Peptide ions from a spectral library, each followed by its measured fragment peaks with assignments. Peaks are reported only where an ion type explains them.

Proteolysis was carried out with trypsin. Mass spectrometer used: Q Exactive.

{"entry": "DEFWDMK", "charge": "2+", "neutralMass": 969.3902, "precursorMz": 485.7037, "mass_to_charge": [102.056, 104.053, 120.081, 129.103, 130.087, 147.113, 159.092, 217.082, 245.077, 278.154, 302.114, 306.161, 334.156, 393.181, 449.183, 579.261, 726.329], "I": [17, 15, 83, 32, 19, 34, 38, 100, 43, 68, 20, 13, 13, 39, 39, 39, 36], "ann": ["imm E", "imm M", "imm F", "y1-H2O+", "y1-NH3+", "y1+", "imm W", "a2+", "b2+", "y2+", "internal WD", "internal FW-CO", "internal FW", "y3+", "internal FWD", "y4+", "y5+"]}
Conf.: 99%